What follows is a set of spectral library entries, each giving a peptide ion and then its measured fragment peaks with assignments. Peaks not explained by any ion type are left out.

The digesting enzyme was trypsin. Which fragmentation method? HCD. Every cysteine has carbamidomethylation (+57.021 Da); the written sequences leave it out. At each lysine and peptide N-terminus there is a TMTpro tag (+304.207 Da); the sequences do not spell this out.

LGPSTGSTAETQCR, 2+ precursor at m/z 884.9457
1) 112.09|5 (Imm-R-NH3)
2) 158.09|7 (y1-NH3)
3) 175.12|22 (y1)
4) 305.21|45 (whole tag)
5) 318.12|17 (y2-NH3)
6) 335.15|7 (y2)
7) 390.30|48 (a1)
8) 418.30|95 (b1)
9) 463.21|7 (y3)
10) 475.32|39 (b2)
11) 547.23|5 (y4-NH3)
12) 564.26|42 (y4)
13) 659.41|9 (b4)
14) 693.30|6 (y5)
15) 760.45|6 (b5)
16) 764.34|10 (y6)
17) 817.47|5 (b6)
18) 865.38|7 (y7)
19) 875.94|12 (precursor-H2O 2+)
20) 904.51|6 (b7)
21) 952.42|6 (y8)
22) 1005.55|6 (b8)
23) 1009.44|22 (y9)
24) 1076.59|5 (b9)
25) 1110.49|13 (y10)
26) 1197.52|6 (y11)
27) 1205.63|11 (b10)
28) 1294.57|38 (y12)
29) 1333.58|8 (y13-H2O)
30) 1334.57|8 (y13-NH3)
31) 1351.59|100 (y13)
ID confidence: confident, 99%

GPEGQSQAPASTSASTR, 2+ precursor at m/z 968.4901
1) 158.09|8 (y1-NH3)
2) 175.12|45 (y1)
3) 276.17|9 (y2)
4) 305.21|36 (whole tag)
5) 334.24|9 (a1)
6) 346.17|8 (y3-NH3)
7) 362.24|97 (b1)
8) 363.20|14 (y3)
9) 412.18|9 (int(PEGQ))
10) 434.23|12 (y4)
11) 521.27|14 (y5)
12) 560.34|14 (a3)
13) 588.33|40 (b3)
14) 622.32|12 (y6)
15) 645.35|17 (b4)
16) 709.35|17 (y7)
17) 745.42|9 (a5)
18) 773.41|38 (b5)
19) 860.44|27 (b6)
20) 877.44|100 (y9)
21) 948.48|38 (y10)
22) 949.48|38 (y10 M+1)
23) 959.98|43 (precursor-NH3 2+)
24) 988.50|37 (b7)
25) 1059.54|51 (b8)
26) 1076.53|11 (y11)
27) 1163.57|26 (y12)
28) 1291.62|9 (y13)
29) 1292.63|12 (y13 M+1)
30) 1348.65|36 (y14)
31) 1574.75|16 (y16)
ID confidence: confident, 99%

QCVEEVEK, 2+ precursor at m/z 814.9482
1) 305.21|58 (whole tag)
2) 405.28|19 (a1)
3) 433.27|59 (b1)
4) 451.32|100 (y1)
5) 565.31|12 (a2)
6) 580.36|38 (y2)
7) 593.30|31 (b2)
8) 664.38|15 (a3)
9) 679.43|25 (y3)
10) 692.37|32 (b3)
11) 805.94|11 (precursor-H2O 2+)
12) 806.43|9 (precursor-NH3 2+)
13) 808.47|20 (y4)
14) 821.41|37 (b4)
15) 922.46|10 (a5)
16) 937.52|24 (y5)
17) 950.46|58 (b5)
18) 1036.58|10 (y6)
19) 1049.53|35 (b6)
20) 1178.57|29 (b7)
21) 1196.61|20 (y7)
ID confidence: confident, 99%